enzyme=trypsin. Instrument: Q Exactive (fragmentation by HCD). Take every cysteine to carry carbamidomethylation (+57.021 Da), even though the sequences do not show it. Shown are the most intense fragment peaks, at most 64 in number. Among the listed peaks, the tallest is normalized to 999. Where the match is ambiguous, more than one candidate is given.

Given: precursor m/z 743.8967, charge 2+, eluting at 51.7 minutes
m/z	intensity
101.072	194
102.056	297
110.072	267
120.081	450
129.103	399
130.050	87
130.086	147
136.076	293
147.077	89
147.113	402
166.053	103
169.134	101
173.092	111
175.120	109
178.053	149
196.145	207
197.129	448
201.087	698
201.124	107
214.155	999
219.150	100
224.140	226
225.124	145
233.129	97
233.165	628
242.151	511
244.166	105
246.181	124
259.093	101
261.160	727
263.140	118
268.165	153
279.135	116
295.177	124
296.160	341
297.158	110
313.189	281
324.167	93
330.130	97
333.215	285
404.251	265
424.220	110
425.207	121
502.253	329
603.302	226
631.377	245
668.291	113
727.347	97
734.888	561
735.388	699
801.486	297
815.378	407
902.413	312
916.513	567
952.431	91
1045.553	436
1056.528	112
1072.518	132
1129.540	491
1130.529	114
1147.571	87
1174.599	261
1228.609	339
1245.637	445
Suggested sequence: QLAEEN(deam)GINLASVK
ID confidence: secure, 99%
Mods: deamidation on N6
Formula: C63H107N17O24
Monoisotopic mass: 1485.7675 Da
Precursor error: +7.6 ppm
Bonds covered: 10 of 13
Measured neutral mass: 1485.779 Da
Peak labels: 147.113 y(1) | 246.181 y(2) | 333.215 y(3) | 404.251 y(4) | 631.377 y(6) | 801.486 y(8) | 916.513 y(9) | 1045.553 y(10) | 1174.599 y(11) | 1245.637 y(12) | 242.151 b(2) | 313.189 b(3) | 129.103 y(1)-H2O | 130.086 y(1)-NH3 | 1228.609 y(12)-NH3 | 224.140 b(2)-H2O | 225.124 b(2)-NH3 | 295.177 b(3)-H2O | 296.160 b(3)-NH3 | 424.220 b(4)-H2O | 425.207 b(4)-NH3 | 668.291 b(6)-H2O | 952.431 b(9)-H2O | 101.072 a(1) | 214.155 a(2) | 734.888 precursor-H2O²⁺ | 173.092 int(AE-CO) | 201.087 int(AE) | 259.093 int(EE) | 330.130 int(AEE) | 102.056 immonium E | 735.388 precursor-H2O²⁺ isotope